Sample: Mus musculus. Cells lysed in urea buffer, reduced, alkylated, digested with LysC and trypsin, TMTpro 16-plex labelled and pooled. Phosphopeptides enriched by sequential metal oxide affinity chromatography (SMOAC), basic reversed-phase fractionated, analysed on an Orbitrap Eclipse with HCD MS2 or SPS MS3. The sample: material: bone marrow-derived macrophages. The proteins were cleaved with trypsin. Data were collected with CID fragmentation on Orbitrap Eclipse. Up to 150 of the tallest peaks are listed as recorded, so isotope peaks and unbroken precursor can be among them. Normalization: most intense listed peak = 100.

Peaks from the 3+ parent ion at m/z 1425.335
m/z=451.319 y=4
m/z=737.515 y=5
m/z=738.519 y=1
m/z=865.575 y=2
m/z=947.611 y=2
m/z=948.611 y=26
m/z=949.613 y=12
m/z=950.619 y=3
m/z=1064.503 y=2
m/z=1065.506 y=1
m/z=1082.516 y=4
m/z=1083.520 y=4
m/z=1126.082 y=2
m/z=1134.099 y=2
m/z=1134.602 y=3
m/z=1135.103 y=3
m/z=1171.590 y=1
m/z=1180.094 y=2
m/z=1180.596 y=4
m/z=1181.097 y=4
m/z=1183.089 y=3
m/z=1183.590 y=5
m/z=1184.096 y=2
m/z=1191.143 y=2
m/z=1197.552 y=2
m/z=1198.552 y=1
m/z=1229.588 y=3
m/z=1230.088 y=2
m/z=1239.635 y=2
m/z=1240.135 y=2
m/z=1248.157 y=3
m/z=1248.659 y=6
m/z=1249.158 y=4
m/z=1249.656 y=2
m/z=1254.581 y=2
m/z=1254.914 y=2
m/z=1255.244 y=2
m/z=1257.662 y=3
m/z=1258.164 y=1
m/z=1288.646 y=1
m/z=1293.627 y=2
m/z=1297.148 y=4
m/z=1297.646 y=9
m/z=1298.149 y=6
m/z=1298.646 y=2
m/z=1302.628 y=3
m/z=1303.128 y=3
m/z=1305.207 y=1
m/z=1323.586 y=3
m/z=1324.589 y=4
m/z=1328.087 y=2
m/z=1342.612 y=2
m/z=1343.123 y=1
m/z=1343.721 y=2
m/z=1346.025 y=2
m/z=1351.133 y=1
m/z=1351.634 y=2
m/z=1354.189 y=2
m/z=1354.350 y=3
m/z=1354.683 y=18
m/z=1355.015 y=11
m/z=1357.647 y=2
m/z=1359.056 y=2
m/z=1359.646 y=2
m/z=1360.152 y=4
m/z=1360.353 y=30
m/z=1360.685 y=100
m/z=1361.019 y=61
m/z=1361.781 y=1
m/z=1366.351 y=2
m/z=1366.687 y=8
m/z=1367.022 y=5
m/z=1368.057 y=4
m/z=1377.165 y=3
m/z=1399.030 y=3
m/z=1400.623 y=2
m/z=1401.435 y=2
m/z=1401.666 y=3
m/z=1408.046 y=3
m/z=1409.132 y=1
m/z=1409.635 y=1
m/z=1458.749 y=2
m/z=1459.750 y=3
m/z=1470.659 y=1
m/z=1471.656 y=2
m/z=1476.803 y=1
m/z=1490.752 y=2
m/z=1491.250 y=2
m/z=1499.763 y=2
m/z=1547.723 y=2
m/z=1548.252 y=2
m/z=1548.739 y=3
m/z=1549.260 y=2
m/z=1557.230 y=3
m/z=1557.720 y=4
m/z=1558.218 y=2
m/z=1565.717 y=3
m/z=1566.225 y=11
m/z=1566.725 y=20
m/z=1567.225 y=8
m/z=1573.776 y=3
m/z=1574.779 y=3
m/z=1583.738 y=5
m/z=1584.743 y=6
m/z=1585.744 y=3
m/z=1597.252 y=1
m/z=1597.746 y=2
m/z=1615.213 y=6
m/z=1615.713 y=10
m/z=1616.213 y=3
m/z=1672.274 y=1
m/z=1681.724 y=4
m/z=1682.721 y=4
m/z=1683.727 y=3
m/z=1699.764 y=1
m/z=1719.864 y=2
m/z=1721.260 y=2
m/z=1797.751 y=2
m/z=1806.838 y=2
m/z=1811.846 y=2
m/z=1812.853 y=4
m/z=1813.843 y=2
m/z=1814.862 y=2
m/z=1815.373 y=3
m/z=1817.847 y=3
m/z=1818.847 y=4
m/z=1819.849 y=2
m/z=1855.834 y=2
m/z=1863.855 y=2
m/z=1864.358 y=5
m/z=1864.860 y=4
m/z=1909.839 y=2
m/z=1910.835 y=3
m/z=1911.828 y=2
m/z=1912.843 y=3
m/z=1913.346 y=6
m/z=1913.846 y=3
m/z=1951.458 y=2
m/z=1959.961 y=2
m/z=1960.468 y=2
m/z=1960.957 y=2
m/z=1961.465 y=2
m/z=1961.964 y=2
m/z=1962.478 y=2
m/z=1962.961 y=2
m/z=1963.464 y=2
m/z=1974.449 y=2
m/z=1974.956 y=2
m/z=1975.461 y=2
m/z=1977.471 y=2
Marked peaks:
451.319  y1
737.515  b1
738.519  b1+i
865.575  b3
948.611  b4-H3PO4
949.613  b4-H3PO4+i
950.619  b4-H3PO4+2i
1064.503  y6-H2O
1065.506  y6-H2O+i
1082.516  y6
1083.520  y6+i
1134.099  b13-H3PO4(2+)
1134.602  b13-H3PO4(2+)+i
1135.103  b13-H3PO4(2+)+2i
1180.094  y15-H3PO4(2+)
1180.596  y15-H3PO4(2+)+i
1181.097  y15-H3PO4(2+)+2i
1183.089  b13(2+)
1183.590  b13(2+)+i
1184.096  b13(2+)+2i
1197.552  y7
1198.552  y7+i
1248.157  b15-H3PO4(2+)
1248.659  b15-H3PO4(2+)+i
1249.158  b15-H3PO4(2+)+2i
1249.656  b15-H3PO4(2+)+3i
1288.646  b15-NH3(2+)
1297.148  b15(2+)
1297.646  b15(2+)+i
1298.149  b15(2+)+2i
1298.646  b15(2+)+3i
1323.586  y9-H3PO4
1324.589  y9-H3PO4+i
1342.612  y17-NH3(2+)
1343.123  y17-NH3(2+)+i
1343.721  b7
1351.133  y17(2+)
1351.634  y17(2+)+i
1359.646  y18-H3PO4(2+)
1360.152  y18-H3PO4(2+)+i
1458.749  b8
1459.750  b8+i
1470.659  y10-H3PO4
1471.656  y10-H3PO4+i
1565.717  y22-H3PO4(2+)
1566.225  y22-H3PO4(2+)+i
1566.725  y22-H3PO4(2+)+2i
1567.225  y22-H3PO4(2+)+3i
1573.776  b9
1574.779  b9+i
1583.738  y11-H3PO4
1584.743  y11-H3PO4+i
1585.744  y11-H3PO4+2i
1681.724  y11
1682.721  y11+i
1683.727  y11+2i
1719.864  b11-H3PO4
1811.846  y13-H3PO4
1812.853  y13-H3PO4+i
1813.843  y13-H3PO4+2i
1817.847  b11
1818.847  b11+i
1819.849  b11+2i
1909.839  y13
1910.835  y13+i
1911.828  y13+2i
1912.843  y13+3i
Best candidate: [+304.2071]-K[+304.2071]GAT[+79.9663]PAEDDEDK[+304.2071]DIDLFGS[+79.9663]DEEEEDK[+304.2071] (near certain)
Elemental formula: C151[13C]28H283N33[15N]8O73P2
Calculated monoisotopic mass: 4272.9870 Da
Share of listed intensity explained: 39%
Cleavages seen: 11 of 25
From protein: Elongation factor 1-delta (Eef1d, P57776)
Residues: 144-169
Protein's organism: Mus musculus
Neutral mass: 4272.983 Da